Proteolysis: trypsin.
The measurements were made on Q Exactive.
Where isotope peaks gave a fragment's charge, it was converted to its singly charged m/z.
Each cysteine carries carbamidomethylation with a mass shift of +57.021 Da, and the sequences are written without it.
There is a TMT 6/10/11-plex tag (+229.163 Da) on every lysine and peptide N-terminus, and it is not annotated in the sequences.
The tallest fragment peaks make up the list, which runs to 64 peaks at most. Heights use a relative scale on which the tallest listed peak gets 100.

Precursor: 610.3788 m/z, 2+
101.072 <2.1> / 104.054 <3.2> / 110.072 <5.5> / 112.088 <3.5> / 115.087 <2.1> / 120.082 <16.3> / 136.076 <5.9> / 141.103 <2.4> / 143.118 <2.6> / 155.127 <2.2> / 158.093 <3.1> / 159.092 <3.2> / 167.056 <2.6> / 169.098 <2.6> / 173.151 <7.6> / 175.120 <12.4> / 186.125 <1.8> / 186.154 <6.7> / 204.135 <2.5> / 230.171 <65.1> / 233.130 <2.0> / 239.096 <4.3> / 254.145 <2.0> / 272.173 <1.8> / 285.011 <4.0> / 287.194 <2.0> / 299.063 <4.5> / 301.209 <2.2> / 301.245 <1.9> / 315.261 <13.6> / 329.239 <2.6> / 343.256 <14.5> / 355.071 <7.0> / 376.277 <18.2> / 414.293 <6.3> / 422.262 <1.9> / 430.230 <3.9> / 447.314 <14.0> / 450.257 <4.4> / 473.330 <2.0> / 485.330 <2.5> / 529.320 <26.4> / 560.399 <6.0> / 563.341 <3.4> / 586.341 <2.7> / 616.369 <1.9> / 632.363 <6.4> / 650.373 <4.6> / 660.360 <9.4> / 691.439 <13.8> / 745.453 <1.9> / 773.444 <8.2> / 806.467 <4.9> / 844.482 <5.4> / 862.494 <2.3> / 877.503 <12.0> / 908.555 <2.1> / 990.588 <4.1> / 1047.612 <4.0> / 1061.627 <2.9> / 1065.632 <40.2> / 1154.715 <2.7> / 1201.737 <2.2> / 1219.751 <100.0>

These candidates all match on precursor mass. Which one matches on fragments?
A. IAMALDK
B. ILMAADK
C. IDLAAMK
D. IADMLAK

Option D, IADMLAK. b and y ions matched to peaks: 7 for A, 4 for B, 4 for C and 12 for D.

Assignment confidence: 0.99
Fragment assignments: 104.054: immonium M, 230.171: cleaved tag, 315.261: a1+, 343.256: b1+, 376.277: y1+, 414.293: b2+, 447.314: y2+, 529.320: b3+, 560.399: y3+, 632.363: a4+, 660.360: b4+, 691.439: y4+, 745.453: a5+, 773.444: b5+, 806.467: y5+, 844.482: b6+, 877.503: y6+, 1219.751: prec+